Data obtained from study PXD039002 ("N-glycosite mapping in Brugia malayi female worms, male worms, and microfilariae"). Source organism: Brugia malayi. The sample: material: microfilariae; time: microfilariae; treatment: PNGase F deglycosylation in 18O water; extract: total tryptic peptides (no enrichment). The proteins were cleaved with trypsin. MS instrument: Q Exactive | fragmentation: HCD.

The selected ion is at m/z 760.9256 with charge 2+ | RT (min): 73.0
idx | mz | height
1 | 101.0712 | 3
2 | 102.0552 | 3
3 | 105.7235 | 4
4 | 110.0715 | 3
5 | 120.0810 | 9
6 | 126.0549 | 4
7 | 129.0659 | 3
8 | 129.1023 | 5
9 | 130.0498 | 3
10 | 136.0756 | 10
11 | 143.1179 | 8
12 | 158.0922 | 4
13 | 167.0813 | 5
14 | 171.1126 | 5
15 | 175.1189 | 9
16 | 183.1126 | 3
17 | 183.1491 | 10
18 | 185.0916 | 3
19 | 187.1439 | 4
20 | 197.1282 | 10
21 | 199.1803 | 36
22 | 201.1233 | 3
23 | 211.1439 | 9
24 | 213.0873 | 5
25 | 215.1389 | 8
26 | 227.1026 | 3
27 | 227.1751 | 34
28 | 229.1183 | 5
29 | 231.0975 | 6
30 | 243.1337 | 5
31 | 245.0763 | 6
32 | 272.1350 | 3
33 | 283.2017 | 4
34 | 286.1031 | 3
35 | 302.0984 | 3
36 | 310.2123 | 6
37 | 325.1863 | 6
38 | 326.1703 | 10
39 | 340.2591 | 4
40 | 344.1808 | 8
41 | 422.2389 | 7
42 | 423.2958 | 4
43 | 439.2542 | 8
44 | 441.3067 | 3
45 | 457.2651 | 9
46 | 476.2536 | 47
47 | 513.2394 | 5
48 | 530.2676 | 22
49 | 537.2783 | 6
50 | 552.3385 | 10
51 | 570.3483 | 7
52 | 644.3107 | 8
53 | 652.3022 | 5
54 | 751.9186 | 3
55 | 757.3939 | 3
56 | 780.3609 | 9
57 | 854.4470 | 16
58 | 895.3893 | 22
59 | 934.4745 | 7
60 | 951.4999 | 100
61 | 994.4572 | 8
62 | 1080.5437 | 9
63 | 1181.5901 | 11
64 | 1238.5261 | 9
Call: LLLTEPPLNPSGNR [99%]
Formula: C67H113N19O21; Theoretical neutral mass: 1519.8358 Da; Error: +0.5 ppm; Share of listed intensity explained: 74%; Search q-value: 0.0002; Source protein: Actin-like protein C, putative,actin-like protein 2, putative (bma-arx-2, A0A0K0JGI1); Residues the ladder does not order: P10-N13
Annotated peaks:
| m/z | ion |
|---|---|
| 951.4999 | y9+ |
| 476.2536 | y9++ |
| 199.1803 | a2+ |
| 227.1751 | b2+ |
| 530.2676 | y5+ |
| 854.4470 | y8+ |
| 1181.5901 | y11+ |
| 197.1282 | internal LT-H2O |
| 552.3385 | b5-H2O+ |
| 326.1703 | internal LTE-H2O |
| 183.1491 | internal PL-CO |
| 211.1439 | internal PL |
| 175.1189 | y1+ |
| 1080.5437 | y10+ |
| 457.2651 | internal LLTE |
| 215.1389 | internal LT |
| 644.3107 | y6+ |
| 344.1808 | internal LTE |
| 422.2389 | internal PPLN |
| 570.3483 | b5+ |
| 934.4745 | y9-NH3+ |
| 231.0975 | internal TE |
| 325.1863 | internal PLN |
| 513.2394 | y5-NH3+ |
| 213.0873 | internal TE-H2O |
| 167.0813 | internal PS-H2O |
| 340.2591 | b3+ |
| 187.1439 | internal LT-CO |
| 158.0922 | y1-NH3+ |
| 423.2958 | b4-H2O+ |
| 751.9186 | prec-H2O++ |
| 441.3067 | b4+ |
| 757.3939 | y7+ |
| 227.1026 | internal EP |
| 185.0916 | internal PS |
| 102.0552 | Imm-E |
| 272.1350 | y2-NH3+ |